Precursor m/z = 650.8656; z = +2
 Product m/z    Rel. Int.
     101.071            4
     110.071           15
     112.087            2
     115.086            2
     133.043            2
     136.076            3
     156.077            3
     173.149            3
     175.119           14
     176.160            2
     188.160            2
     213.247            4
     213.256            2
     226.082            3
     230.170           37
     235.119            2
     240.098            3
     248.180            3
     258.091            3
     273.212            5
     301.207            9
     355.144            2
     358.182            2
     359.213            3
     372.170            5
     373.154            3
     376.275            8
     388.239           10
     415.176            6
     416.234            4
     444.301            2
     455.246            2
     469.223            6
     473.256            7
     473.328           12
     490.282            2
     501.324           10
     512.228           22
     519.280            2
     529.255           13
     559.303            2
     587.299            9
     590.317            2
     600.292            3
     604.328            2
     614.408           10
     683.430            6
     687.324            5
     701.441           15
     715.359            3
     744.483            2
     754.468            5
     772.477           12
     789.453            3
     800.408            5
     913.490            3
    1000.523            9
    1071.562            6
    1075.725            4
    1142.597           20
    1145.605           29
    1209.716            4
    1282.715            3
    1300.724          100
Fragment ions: 175.119 (y1+ +R) | 529.255 (y4+ +PPC(cam)) | 600.292 (y5+ +A) | 687.324 (y6+ +S) | 800.408 (y7+ +L) | 913.490 (y8+ +L) | 1000.523 (y9+ +S) | 301.207 (b1+ +(tmt)-A) | 388.239 (b2+ +S) | 501.324 (b3+ +L) | 614.408 (b4+ +L) | 701.441 (b5+ +S) | 772.477 (b6+ +A) | 415.176 (y3-NH3+) | 512.228 (y4-NH3+) | 683.430 (b5-H2O+) | 754.468 (b6-H2O+) | 273.212 (a1+) | 473.328 (a3+) | 744.483 (a6+) | 1300.724 (prec+) | 355.144 (PPC(cam) internal) | 112.087 (imm R-NH3) | 133.043 (imm C(cam)) | 230.170 (tag ion)
ID: (tmt)-ASLLSAPPC(cam)R (99%)
Modifications: a TMT 6/10/11-plex tag on the N-terminus and carbamidomethylation on C9
Monoisotopic mass: 1299.7172 Da
Explained intensity: 63%
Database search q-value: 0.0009
Source protein: Myoferlin (MYOF, Q9NZM1)
Residues the ladder does not order: P7-C9

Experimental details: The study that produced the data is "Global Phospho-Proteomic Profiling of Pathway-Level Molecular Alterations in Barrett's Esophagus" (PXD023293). Species: Homo sapiens. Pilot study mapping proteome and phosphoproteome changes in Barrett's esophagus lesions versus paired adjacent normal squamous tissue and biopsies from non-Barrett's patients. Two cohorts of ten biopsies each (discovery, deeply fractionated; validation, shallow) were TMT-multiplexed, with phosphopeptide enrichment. Conditions of this sample: material: esophageal biopsy; multiplexed: Barrett's esophagus, paired adjacent normal and non-Barrett's control biopsies. The peptides result from digestion with trypsin. Instrument = Q Exactive HF-X. Note that fragments of known charge are reported as if singly charged.